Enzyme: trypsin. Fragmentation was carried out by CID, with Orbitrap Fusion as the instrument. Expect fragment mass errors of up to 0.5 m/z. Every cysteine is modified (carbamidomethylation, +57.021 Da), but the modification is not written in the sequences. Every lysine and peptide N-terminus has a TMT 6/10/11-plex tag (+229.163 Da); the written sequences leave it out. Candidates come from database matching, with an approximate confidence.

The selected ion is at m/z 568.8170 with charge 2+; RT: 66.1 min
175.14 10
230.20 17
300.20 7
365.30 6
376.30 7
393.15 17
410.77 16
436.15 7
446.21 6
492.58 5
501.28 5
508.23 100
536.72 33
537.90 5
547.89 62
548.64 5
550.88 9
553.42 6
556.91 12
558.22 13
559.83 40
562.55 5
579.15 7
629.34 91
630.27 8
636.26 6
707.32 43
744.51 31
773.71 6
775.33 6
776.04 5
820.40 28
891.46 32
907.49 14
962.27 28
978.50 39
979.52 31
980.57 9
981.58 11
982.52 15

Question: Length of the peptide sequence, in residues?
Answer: A total of 9 residues.

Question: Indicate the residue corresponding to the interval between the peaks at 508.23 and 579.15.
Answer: The gap amounts to 70.92; the matching residue is alanine (A) at residue mass 71.04.

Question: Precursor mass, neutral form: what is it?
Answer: The value is 1135.619 Da, the product of (m/z − 1.00728) and 2.

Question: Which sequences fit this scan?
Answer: YDAGALAAR, confident

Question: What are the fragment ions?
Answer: 175.14 (y1), 300.20 (y3-NH3), 365.30 (a1), 393.15 (b1), 501.28 (y5), 508.23 (b2), 558.22 (y6), 559.83 (p-H2O^2), 579.15 (b3), 629.34 (y7), 630.27 (y7 isotope), 636.26 (b4), 707.32 (b5), 744.51 (y8), 820.40 (b6), 891.46 (b7)

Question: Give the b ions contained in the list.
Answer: b1, b2, b3, b4, b5, b6 and b7.

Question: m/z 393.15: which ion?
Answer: The signal at m/z 393.15 corresponds to b1, namely the first residue (Y), charge 1+.